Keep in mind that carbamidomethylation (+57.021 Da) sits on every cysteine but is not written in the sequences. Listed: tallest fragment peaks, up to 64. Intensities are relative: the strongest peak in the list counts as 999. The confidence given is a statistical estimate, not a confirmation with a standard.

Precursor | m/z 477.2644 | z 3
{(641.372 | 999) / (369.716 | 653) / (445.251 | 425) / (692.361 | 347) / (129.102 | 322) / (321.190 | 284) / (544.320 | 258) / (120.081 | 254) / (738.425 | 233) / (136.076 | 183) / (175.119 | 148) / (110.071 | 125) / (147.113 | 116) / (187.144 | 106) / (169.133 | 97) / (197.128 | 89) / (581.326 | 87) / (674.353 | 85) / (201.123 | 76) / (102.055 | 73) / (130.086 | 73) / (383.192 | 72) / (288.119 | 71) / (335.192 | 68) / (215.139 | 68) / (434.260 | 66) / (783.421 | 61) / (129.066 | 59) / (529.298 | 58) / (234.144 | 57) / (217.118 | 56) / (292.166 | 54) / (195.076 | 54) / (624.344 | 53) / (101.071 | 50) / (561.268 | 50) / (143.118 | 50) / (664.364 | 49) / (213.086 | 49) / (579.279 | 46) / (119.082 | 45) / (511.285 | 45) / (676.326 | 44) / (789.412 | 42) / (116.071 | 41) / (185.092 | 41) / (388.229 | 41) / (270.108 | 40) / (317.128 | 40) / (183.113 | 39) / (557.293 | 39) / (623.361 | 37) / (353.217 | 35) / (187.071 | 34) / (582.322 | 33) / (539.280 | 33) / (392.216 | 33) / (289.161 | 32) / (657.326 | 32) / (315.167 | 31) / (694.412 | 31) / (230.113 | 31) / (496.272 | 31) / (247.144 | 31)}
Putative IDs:
1) YKGETLPPVGVNR | 98%
Modified residues: none
Calculated mass: 1428.7725 Da
Precursor error: -0.8 ppm
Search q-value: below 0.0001
Ion assignments:
{(641.372 | 999) y6 / (369.716 | 653) y7 2+ / (445.251 | 425) y4 / (692.361 | 347) b6 / (129.102 | 322) ? / (321.190 | 284) y6 2+ / (544.320 | 258) y5 / (120.081 | 254) ? / (738.425 | 233) y7 / (136.076 | 183) imm. Y / (175.119 | 148) y1 / (110.071 | 125) ? / (147.113 | 116) ? / (187.144 | 106) int TL-CO / (169.133 | 97) int PV-CO / (197.128 | 89) int PV / (581.326 | 87) ? / (674.353 | 85) b6-H2O / (201.123 | 76) ? / (102.055 | 73) imm. E / (130.086 | 73) ? / (383.192 | 72) ? / (288.119 | 71) int GET / (335.192 | 68) ? / (215.139 | 68) int TL / (434.260 | 66) ? / (783.421 | 61) ? / (129.066 | 59) ? / (529.298 | 58) ? / (234.144 | 57) ? / (217.118 | 56) ? / (292.166 | 54) b2 / (195.076 | 54) ? / (624.344 | 53) y6-NH3 / (101.071 | 50) ? / (561.268 | 50) b5-H2O / (143.118 | 50) ? / (664.364 | 49) a6 / (213.086 | 49) ? / (579.279 | 46) b5 / (119.082 | 45) ? / (511.285 | 45) ? / (676.326 | 44) ? / (789.412 | 42) b7 / (116.071 | 41) ? / (185.092 | 41) ? / (388.229 | 41) y3 / (270.108 | 40) int GET-H2O / (317.128 | 40) ? / (183.113 | 39) ? / (557.293 | 39) ? / (623.361 | 37) ? / (353.217 | 35) int PVGV / (187.071 | 34) int GE / (582.322 | 33) ? / (539.280 | 33) ? / (392.216 | 33) ? / (289.161 | 32) y2 / (657.326 | 32) ? / (315.167 | 31) int KGE / (694.412 | 31) ? / (230.113 | 31) ? / (496.272 | 31) ? / (247.144 | 31) ?}

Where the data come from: Sampled organism(s): Homo sapiens. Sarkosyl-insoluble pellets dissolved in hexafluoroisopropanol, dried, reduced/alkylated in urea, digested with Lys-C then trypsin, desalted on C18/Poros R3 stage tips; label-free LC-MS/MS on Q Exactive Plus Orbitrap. Experimental condition: material: brain; extract: sarkosyl-insoluble fraction; clinical group: Parkinson's disease; method: label-free LC-MS/MS, Q Exactive Plus. The protein sample was treated with trypsin for digestion. Fragmentation | HCD.